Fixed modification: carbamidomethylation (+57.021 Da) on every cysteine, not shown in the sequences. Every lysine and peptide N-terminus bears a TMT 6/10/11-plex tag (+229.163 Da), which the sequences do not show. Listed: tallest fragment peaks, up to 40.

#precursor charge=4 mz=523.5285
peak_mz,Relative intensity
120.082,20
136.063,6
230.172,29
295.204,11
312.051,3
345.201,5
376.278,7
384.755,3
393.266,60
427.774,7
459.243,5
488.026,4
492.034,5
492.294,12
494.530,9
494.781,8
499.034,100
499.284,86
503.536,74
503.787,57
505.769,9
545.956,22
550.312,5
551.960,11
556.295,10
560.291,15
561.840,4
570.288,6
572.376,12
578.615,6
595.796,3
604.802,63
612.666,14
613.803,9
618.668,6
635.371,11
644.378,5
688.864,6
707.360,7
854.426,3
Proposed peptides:
  DNTFFRES[Phospho]PVGRK (prob. 99%)
Elemental formula: C84[13C]8H146N23[15N]2O28P
Monoisotopic mass: 2090.0716 Da
Precursor error: +6.4 ppm
Matched intensity: 62%
Bonds covered: 10 of 12
Source protein: Periphilin-1 (PPHLN1, Q8NEY8)
Location: 126-138
Protein's organism: Homo sapiens
Residues the ladder does not order: P9-V10, G11-R12
Identified fragments:
376.278	y1
295.204	y3++
393.266	y5++
345.201	b1
459.243	b2
560.291	b3
707.360	b4
854.426	b5
505.769	b6++
570.288	b7++
572.376	y3-NH3
384.755	y5-NH3++
427.774	y6-H3PO4++
492.294	y7-H3PO4++
604.802	b8-H3PO4++
499.034	precursor-H3PO4++++
120.082	imm(F)
230.172	whole tag
499.284	precursor-H3PO4++++ isotope

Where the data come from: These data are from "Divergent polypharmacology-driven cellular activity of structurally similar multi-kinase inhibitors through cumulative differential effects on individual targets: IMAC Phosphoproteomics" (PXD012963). In terms of species, the sample is from Homo sapiens. enzyme=trypsin. The instrument used was Q Exactive.